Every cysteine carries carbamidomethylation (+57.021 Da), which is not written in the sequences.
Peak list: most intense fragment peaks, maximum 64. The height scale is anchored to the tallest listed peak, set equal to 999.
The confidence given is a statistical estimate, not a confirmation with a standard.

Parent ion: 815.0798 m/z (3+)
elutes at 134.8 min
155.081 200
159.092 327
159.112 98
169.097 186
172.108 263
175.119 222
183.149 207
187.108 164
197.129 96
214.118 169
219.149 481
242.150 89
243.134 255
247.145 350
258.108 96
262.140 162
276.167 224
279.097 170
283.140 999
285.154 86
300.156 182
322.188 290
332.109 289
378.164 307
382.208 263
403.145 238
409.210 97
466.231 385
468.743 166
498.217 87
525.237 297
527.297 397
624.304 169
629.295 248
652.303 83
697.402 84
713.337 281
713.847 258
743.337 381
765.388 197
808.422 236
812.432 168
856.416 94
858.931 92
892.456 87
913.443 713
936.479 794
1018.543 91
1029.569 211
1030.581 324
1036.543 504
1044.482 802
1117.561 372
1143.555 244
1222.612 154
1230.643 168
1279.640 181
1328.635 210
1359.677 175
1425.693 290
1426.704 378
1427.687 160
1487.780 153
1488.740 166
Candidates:
  FVYDVLAPLPGQVMGINYGFDK (prob. 0.99)
Modified residues: none | Chemical formula: C116H171N25O31S | Calculated mass: 2442.2294 Da | Precursor error: -4.8 ppm | Backbone bonds with an ion: 15 of 21 | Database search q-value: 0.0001 | Source protein: Nodulation protein N (SPO1972, Q5LRZ8) | Precursor neutral mass: 2442.218 Da | Order not fixed by the main ion series: F1-V2, Y3-D4, L6-A7, P8-L9, G11-Q12, D21-K22
Ions assigned:
262.140  y2
409.210  y3
466.231  y4
629.295  y5
743.337  y6
856.416  y7
913.443  y8
1044.482  y9
1143.555  y10
1328.635  y12
1425.693  y13
713.337  y13^2
247.145  b2
525.237  b4
624.304  b5
808.422  b7
219.149  a2
382.208  a3
283.140  internal-PGQ
285.154  internal-GQV
378.164  internal-VYD
1426.704  y13 M+1
Likely co-fragmented peptide: ISFGWGTLLTNDFR (2+, m/z 813.92): y1 175.119, y2 322.188, y5 652.303, y6 765.388, y9 1036.543, y11 1279.640

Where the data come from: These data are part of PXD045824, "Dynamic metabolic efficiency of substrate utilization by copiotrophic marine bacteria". Species in the dataset: Alteromonas macleodii and Ruegeria pomeroyi DSS-3. Sample details: strain: DSS-3; material: cells; medium: acetate. Cleaved with trypsin. What were the spectra measured on? Orbitrap Fusion.